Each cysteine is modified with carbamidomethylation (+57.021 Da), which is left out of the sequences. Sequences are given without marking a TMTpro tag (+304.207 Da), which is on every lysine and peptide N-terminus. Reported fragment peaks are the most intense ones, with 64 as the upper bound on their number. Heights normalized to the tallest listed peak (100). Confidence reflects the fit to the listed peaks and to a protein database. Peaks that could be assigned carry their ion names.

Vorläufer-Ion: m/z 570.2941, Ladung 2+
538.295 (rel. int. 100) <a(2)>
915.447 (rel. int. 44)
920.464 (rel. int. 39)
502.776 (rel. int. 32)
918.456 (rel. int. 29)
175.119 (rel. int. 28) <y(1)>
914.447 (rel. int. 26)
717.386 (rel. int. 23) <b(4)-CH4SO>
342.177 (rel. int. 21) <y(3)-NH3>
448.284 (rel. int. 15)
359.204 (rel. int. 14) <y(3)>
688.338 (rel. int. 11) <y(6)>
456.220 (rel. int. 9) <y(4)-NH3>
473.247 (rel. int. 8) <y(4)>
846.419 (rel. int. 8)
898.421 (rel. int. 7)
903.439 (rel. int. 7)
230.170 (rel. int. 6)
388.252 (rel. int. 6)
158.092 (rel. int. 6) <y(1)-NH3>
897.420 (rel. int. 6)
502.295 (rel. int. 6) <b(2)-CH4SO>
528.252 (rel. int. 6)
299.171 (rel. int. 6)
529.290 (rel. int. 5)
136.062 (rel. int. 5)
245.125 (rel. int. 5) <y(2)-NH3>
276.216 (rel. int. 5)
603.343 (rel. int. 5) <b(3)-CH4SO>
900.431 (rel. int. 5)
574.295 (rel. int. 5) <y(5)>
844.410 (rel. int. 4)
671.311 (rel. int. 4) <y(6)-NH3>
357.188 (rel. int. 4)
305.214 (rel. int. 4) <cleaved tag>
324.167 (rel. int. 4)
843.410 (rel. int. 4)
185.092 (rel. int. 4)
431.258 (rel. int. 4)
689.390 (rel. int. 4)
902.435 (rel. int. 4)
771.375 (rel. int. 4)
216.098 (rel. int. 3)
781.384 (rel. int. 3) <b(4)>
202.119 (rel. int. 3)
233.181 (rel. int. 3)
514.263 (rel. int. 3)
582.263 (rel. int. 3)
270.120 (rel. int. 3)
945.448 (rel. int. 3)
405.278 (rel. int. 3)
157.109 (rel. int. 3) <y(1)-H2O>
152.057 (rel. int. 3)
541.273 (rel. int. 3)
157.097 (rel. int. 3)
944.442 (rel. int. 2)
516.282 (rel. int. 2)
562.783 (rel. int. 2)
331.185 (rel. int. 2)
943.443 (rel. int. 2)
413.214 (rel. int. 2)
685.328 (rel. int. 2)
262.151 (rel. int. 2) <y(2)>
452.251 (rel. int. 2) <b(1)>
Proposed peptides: {"M[Oxidation]NTNPSR": "99%"}
Chemical formula: C39[13C]7H79N13[15N]2O16S
Theoretical neutral mass: 1138.5725 Da
Explained intensity: 43%
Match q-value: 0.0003
Observed mass: 1138.574 Da
Residues whose order the peaks leave open: none

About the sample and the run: Sample origin: Mus musculus. Cells were lysed, digested, desalted and labelled with TMT16, then pooled. The pool was separated by high-pH HPLC into 40 fractions concatenated to 20. Phosphopeptides were enriched with TiO2 and analysed on a Q Exactive HF. Protease for the digest: trypsin. MS2 spectra: HCD, acquired on Q Exactive HF.